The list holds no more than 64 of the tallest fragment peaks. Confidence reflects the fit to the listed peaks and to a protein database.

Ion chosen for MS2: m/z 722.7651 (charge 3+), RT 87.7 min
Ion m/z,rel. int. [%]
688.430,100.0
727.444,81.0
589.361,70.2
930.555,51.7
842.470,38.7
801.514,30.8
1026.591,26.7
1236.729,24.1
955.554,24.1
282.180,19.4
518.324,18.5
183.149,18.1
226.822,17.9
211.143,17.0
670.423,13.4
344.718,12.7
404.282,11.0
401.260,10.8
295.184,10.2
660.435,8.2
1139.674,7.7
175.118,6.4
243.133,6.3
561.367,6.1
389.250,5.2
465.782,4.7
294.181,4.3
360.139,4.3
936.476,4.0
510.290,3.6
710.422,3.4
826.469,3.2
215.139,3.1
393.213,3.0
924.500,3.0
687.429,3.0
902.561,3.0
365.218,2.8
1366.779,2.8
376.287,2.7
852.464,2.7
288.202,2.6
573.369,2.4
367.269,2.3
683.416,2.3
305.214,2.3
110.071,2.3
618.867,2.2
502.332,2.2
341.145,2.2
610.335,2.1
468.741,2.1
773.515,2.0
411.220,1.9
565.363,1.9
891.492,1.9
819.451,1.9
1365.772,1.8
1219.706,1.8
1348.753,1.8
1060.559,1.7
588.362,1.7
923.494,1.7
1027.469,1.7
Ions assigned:
175.118,y1 +R
288.202,y2 +I
389.250,y3 +T
502.332,y4 +L
573.369,y5 +A
670.423,y6 +P
727.444,y7 +G
842.470,y8 +D
955.554,y9 +I
1026.591,y10 +A
1139.674,y11 +L
1236.729,y12 +P
618.867,y12++
1365.772,y13 +E
404.282,b1 +(+304.21)-V
518.324,b2 +N
589.361,b3 +A
688.430,b4 +V
801.514,b5 +I
930.555,b6 +E
710.422,y7-NH3
1219.706,y12-NH3
1348.753,y13-NH3
376.287,a1
561.367,a3
660.435,a4
773.515,a5
902.561,a6
183.149,internal-PL-CO
211.143,internal-PL
215.139,internal-LT
243.133,internal-IE
282.180,internal-PLA
341.145,internal-DGPA
411.220,internal-EPLA
510.290,internal-PLAID
305.214,intact tag
1366.779,y13 isotope
Assignment: (+304.21)-VNAVIEPLAIDGPALTIR
Match probability: 99%
Molecular formula: C92[13C]7H169N23[15N]2O28; Theoretical neutral mass: 2165.2744 Da; Explained intensity: 85%; Backbone bonds with an ion: 17 of 17; From protein: Flp pilus assembly protein TadA (TadA, Q6MRH3); Position in protein: 431-448; Measured neutral mass: 2165.273 Da

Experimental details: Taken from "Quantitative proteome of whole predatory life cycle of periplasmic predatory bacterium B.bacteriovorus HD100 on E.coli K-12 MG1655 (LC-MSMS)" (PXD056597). The sample was taken from Bdellovibrio bacteriovorus HD100. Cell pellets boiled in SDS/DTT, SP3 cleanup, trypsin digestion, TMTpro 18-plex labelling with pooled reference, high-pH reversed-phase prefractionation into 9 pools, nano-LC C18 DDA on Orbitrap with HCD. Conditions of this sample: strain: HD100 and K-12 MG1655; material: cell pellet; genotype: wild type; medium: Ca/HEPES buffer. The protease here was trypsin. Run on Orbitrap Fusion Lumos.